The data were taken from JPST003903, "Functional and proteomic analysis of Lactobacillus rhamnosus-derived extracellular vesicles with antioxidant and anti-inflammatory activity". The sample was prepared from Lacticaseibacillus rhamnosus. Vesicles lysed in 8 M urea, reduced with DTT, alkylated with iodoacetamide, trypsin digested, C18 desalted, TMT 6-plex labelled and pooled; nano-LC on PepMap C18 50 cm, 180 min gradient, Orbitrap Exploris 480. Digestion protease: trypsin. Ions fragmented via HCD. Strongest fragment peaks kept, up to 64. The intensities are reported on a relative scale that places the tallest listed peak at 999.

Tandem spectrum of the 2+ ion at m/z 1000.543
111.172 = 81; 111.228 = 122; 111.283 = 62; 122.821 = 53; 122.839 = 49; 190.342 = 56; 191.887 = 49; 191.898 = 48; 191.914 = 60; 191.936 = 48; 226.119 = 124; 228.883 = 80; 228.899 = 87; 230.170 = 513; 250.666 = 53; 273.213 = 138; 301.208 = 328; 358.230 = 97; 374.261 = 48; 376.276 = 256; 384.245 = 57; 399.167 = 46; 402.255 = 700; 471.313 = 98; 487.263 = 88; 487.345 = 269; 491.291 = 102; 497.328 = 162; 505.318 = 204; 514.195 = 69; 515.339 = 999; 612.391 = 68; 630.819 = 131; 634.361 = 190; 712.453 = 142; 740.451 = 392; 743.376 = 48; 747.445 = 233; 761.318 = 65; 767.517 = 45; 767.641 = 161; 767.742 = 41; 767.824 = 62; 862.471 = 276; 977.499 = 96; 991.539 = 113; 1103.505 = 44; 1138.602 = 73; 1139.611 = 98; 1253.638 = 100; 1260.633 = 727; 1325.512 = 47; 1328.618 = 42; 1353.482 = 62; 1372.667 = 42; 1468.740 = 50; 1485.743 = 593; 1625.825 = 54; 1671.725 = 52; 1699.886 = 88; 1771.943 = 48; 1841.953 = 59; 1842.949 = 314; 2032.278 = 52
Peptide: [+229.1629]-ATLPQPWDDIEEK[+229.1629], probability 99%
Calculated mass: 1999.0668 Da
Intensity explained: 75%
Bond coverage: 11 of 12
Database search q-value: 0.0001
Neutral mass: 1999.071 Da
Order taken from the database: P6-W7
Identified fragments: 226.119 -> internal-PQ, 230.170 -> intact tag, 273.213 -> a1, 301.208 -> b1, 374.261 -> a2, 376.276 -> y1, 384.245 -> b2-18, 399.167 -> internal-PWD, 402.255 -> b2, 487.345 -> a3, 497.328 -> b3-18, 505.318 -> y2, 514.195 -> internal-PWDD, 515.339 -> b3, 612.391 -> b4, 630.819 -> y8^2, 634.361 -> y3, 712.453 -> a5, 740.451 -> b5, 743.376 -> y10^2, 747.445 -> y4, 862.471 -> y5, 977.499 -> y6, 991.539 -> parent-18^2, 1138.602 -> b8, 1139.611 -> b8 13C, 1253.638 -> b9, 1260.633 -> y8, 1485.743 -> y10, 1699.886 -> y12